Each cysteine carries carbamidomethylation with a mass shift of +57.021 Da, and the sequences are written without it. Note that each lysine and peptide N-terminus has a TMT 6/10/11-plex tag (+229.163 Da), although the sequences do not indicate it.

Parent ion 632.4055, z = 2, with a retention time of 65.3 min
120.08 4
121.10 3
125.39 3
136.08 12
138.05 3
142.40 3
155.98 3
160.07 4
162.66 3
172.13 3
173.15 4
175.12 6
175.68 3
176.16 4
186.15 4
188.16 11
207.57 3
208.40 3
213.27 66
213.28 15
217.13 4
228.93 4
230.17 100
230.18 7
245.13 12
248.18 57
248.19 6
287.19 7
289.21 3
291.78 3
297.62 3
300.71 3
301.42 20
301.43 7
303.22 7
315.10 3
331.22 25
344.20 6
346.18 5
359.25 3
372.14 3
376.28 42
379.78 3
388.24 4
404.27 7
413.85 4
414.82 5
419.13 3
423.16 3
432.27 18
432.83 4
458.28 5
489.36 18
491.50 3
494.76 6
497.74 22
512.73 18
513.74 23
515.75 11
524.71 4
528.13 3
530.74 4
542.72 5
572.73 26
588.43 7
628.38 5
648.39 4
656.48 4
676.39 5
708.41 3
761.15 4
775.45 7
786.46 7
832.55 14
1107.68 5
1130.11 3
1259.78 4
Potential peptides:
1. TTPFVIK	highly likely, 95%
PTMs: only the fixed ones | Chemical formula: C55[13C]8H104N10[15N]2O14 | Calculated monoisotopic mass: 1262.8004 Da | Precursor error: -3.1 ppm | Explained intensity: 36% | Backbone bonds with an ion: 5 of 6 | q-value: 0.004 | Neutral mass: 1262.796 Da
Annotation: y1 at 376.28; y2 at 489.36; y3 at 588.43; y5 at 832.55; b1 at 331.22; b2 at 432.27; b4 at 676.39; b5 at 775.45; y1-NH3 at 359.25; a1 at 303.22; a2 at 404.27; a4 at 648.39; internal-PFV at 344.20; internal-TPF at 346.18; imm(F) at 120.08; tag ion at 230.17

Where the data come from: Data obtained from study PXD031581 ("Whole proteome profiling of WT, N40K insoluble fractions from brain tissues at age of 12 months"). Species sampled: Mus musculus. Recorded for this sample: run type: fraction series; material: hippocampus; time: 12 months of age; extract: RIPA-insoluble fraction (8 M urea, 2% SDS); tmt mix: wild type and N40K transgenic; fraction: 29. The protein sample was treated with trypsin for digestion. How were the spectra acquired? On Q Exactive HF, using HCD.